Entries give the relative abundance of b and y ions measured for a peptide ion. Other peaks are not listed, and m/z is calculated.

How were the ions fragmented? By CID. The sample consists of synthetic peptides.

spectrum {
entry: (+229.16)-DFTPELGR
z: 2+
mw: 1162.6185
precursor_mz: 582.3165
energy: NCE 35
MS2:
175.12 / 18% = y1
232.14 / 1% = y2
286.16 / 4% = y5++
345.20 / 77% = b1
410.22 / 1% = y7++
492.27 / 12% = b2
571.32 / 14% = y5
593.31 / 23% = b3
672.37 / 10% = y6
690.37 / 1% = b4
819.44 / 100% = y7
932.49 / 17% = b6
989.51 / 24% = b7
}

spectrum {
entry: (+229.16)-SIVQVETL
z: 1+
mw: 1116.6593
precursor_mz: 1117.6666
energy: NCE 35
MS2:
317.20 / 2% = b1
430.29 / 18% = b2
529.35 / 30% = b3
657.41 / 79% = b4
756.48 / 75% = b5
885.52 / 100% = b6
986.57 / 71% = b7
}

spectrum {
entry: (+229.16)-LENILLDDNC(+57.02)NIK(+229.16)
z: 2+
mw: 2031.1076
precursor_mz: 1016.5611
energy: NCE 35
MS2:
343.25 / 11% = b1
376.28 / 29% = y1
472.30 / 30% = b2
489.36 / 12% = y2
586.34 / 61% = b3
603.40 / 9% = y3
699.42 / 64% = b4
763.43 / 13% = y4
812.51 / 75% = b5
877.48 / 100% = y5
925.59 / 48% = b6
992.50 / 82% = y6
1040.62 / 73% = b7
1107.53 / 61% = y7
1155.65 / 76% = b8
1220.61 / 53% = y8
1269.69 / 7% = b9
1333.70 / 60% = y9
1429.72 / 5% = b10
1446.78 / 14% = y10
1543.76 / 18% = b11
1560.83 / 18% = y11
1656.85 / 16% = b12
1689.87 / 11% = y12
}

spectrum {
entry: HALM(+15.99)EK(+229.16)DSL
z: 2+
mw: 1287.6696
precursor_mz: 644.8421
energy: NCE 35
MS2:
209.10 / 29% = b2
322.19 / 9% = b3
469.22 / 7% = b4
478.27 / 18% = b6++
484.25 / 4% = y6++
535.78 / 100% = b7++
540.79 / 4% = y7++
576.31 / 11% = y8++
579.29 / 44% = b8++
598.27 / 13% = b5
691.42 / 16% = y4
820.46 / 16% = y5
967.50 / 22% = y6
1080.58 / 56% = y7
1151.62 / 13% = y8
}

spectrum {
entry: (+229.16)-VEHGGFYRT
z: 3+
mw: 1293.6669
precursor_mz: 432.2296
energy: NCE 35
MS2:
276.17 / 7% = y2
293.65 / 5% = y4++
298.17 / 100% = b3++
326.68 / 35% = b4++
329.24 / 7% = b1
350.67 / 1% = y6++
355.20 / 28% = b5++
419.20 / 9% = y7++
439.23 / 14% = y3
458.28 / 88% = b2
510.26 / 2% = b7++
586.30 / 13% = y4
588.31 / 1% = b8++
595.34 / 8% = b3
643.32 / 30% = y5
700.34 / 72% = y6
}

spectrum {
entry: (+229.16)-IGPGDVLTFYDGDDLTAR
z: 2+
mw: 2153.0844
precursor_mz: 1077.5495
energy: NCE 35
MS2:
343.25 / 15% = b1
400.28 / 10% = b2
460.29 / 35% = y4
497.33 / 1% = b3
513.23 / 1% = y9++
554.35 / 4% = b4
575.31 / 56% = y5
586.76 / 3% = y10++
637.29 / 1% = y11++
669.38 / 84% = b5
690.34 / 5% = y6
693.83 / 1% = y12++
743.36 / 1% = y13++
747.36 / 100% = y7
768.45 / 18% = b6
800.88 / 3% = y14++
829.39 / 3% = y15++
862.39 / 9% = y8
877.92 / 3% = y16++
881.53 / 23% = b7
906.43 / 9% = y17++
982.58 / 15% = b8
1025.45 / 16% = y9
1129.65 / 13% = b9
1172.52 / 18% = y10
1273.57 / 23% = y11
1292.71 / 10% = b10
1386.65 / 16% = y12
1407.74 / 86% = b11
1464.76 / 4% = b12
1485.72 / 71% = y13
1579.78 / 33% = b13
1600.75 / 5% = y14
1657.77 / 4% = y15
1694.81 / 23% = b14
1754.82 / 14% = y16
1807.90 / 4% = b15
1811.84 / 29% = y17
1908.94 / 1% = b16
1979.98 / 8% = b17
}

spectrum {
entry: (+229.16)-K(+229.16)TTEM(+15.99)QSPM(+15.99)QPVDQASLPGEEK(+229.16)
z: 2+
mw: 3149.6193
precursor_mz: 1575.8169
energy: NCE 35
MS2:
505.32 / 4% = y2
691.38 / 4% = y4
788.44 / 100% = y5
789.52 / 21% = b3
901.52 / 14% = y6
918.57 / 7% = b4
988.55 / 18% = y7
1059.59 / 14% = y8
1065.60 / 4% = b5
1187.65 / 64% = y9
1193.66 / 7% = b6
1280.69 / 25% = b7
1302.67 / 18% = y10
1498.80 / 32% = y12
1524.78 / 14% = b9
1626.85 / 4% = y13
1652.84 / 18% = b10
1848.96 / 7% = b12
1870.94 / 29% = y15
1957.97 / 11% = y16
1963.99 / 71% = b13
}

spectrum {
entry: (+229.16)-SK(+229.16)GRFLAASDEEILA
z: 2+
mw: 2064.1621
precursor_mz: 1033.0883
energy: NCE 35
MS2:
574.31 / 2% = y5
609.89 / 3% = b7++
645.41 / 4% = b8++
667.85 / 1% = y12++
674.46 / 2% = b2
688.92 / 3% = b9++
689.34 / 2% = y6
731.48 / 2% = b3
746.44 / 100% = b10++
810.96 / 16% = b11++
874.99 / 3% = y14++
875.48 / 98% = b12++
887.58 / 3% = b4
918.44 / 10% = y9
932.02 / 68% = b13++
988.56 / 34% = b14++
1147.74 / 2% = b6
1218.77 / 2% = b7
1289.81 / 1% = b8
1334.70 / 2% = y12
1391.72 / 2% = y13
1491.87 / 1% = b10
1749.95 / 2% = b12
}

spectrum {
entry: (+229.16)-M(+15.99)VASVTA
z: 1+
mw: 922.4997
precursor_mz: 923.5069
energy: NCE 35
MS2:
377.21 / 12% = b1
448.24 / 5% = y5
476.27 / 18% = b2
547.31 / 26% = b3
634.34 / 39% = b4
733.41 / 100% = b5
834.46 / 63% = b6
}

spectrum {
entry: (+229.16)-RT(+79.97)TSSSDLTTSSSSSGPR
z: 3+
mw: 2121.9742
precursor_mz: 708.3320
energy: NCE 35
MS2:
272.17 / 10% = y2
284.15 / 8% = b2++
295.65 / 1% = y6++
329.19 / 6% = y3
334.67 / 2% = b3++
339.16 / 1% = y7++
378.19 / 6% = b4++
386.27 / 3% = b1
416.23 / 11% = y4
421.70 / 9% = b5++
433.20 / 4% = y9++
465.22 / 17% = b6++
483.73 / 5% = y10++
503.26 / 18% = y5
522.73 / 100% = b7++
540.27 / 5% = y11++
567.29 / 5% = b2
579.27 / 48% = b8++
590.29 / 28% = y6
597.78 / 5% = y12++
629.80 / 18% = b9++
641.30 / 17% = y13++
668.33 / 16% = b3
677.32 / 79% = y7
680.32 / 25% = b10++
684.82 / 41% = y14++
723.84 / 3% = b11++
728.33 / 3% = y15++
755.37 / 4% = b4
764.35 / 57% = y8
767.35 / 3% = b12++
778.86 / 7% = y16++
810.87 / 7% = b13++
842.40 / 4% = b5
854.39 / 3% = b14++
865.40 / 65% = y9
869.36 / 1% = y17++
897.90 / 3% = b15++
926.41 / 8% = b16++
929.43 / 5% = b6
966.45 / 54% = y10
974.94 / 14% = b17++
1044.46 / 6% = b7
1079.53 / 32% = y11
1157.54 / 3% = b8
1194.56 / 6% = y12
1258.59 / 8% = b9
1281.59 / 6% = y13
1368.62 / 4% = y14
1556.70 / 3% = y16
}

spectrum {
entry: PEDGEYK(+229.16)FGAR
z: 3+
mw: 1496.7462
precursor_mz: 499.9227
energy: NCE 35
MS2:
175.12 / 1% = y1
227.10 / 12% = b2
303.18 / 2% = y3
342.13 / 8% = b3
399.15 / 1% = b4
404.26 / 7% = y5++
450.25 / 5% = y4
485.79 / 16% = y6++
524.76 / 4% = b7++
528.19 / 5% = b5
550.31 / 4% = y7++
578.82 / 23% = y8++
598.30 / 2% = b8++
626.81 / 2% = b9++
636.33 / 100% = y9++
662.32 / 2% = b10++
691.26 / 1% = b6
700.85 / 69% = y10++
}